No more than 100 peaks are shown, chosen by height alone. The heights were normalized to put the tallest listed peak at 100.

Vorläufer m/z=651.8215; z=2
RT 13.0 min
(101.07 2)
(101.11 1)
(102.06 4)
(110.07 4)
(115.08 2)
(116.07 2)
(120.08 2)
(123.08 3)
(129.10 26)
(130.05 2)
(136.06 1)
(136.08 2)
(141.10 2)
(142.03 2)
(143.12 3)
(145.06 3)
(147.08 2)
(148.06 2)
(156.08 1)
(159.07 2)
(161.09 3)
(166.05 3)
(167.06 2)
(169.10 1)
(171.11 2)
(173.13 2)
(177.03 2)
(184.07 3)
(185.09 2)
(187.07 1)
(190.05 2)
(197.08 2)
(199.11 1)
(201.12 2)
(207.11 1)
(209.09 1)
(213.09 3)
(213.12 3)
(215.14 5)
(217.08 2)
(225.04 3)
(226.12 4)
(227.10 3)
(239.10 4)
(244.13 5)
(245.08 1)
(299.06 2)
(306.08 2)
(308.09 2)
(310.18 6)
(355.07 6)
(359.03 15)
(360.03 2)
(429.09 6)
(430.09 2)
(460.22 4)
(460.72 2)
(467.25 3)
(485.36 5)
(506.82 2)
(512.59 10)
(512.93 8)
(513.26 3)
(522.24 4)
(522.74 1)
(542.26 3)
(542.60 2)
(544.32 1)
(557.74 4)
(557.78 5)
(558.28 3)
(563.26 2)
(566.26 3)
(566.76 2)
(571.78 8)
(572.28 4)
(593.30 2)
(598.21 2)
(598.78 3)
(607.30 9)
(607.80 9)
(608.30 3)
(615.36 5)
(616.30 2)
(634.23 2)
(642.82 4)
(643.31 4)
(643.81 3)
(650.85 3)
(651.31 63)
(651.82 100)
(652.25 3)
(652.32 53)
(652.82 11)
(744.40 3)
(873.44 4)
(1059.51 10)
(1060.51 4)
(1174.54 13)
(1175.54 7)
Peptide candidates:
* KDGEEEARQVAA	firm
Chemical formula: C52H87N17O22; Share of listed intensity explained: 50%; Bonds covered: 9 of 11; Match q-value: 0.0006; Source protein: Neuroendocrine convertase 2 (Pcsk2, P21661); Residues: 39-50
Identified fragments: 101.07 imm. Q, 101.11 a1, 102.06 imm. E, 161.09 y2, 226.12 b2-H2O, 227.10 b2-NH3, 244.13 b2, 522.24 b9++, 522.74 b9++ iso1, 544.32 y5, 563.26 b10-NH3++, 571.78 b10++, 572.28 b10++ iso1, 598.78 b11-NH3++, 607.30 b11++, 607.80 b11++ iso1, 608.30 b11++ iso2, 615.36 y6, 642.82 p-H2O++, 643.31 p-NH3++, 643.81 p-NH3++ iso1, 651.82 p++, 652.32 p++ iso1, 652.82 p++ iso2, 744.40 y7, 873.44 y8, 1059.51 y10, 1060.51 y10 iso1, 1174.54 y11, 1175.54 y11 iso1

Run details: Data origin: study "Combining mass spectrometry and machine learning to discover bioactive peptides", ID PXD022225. Sample species: Mus musculus. Conditions of this sample: material: brain; strain: C57BL/KS; genotype: Lepr db/+; health: lean control; time: age 15 weeks. No protease digestion was performed before the peptides were measured. Spectra were acquired by HCD fragmentation.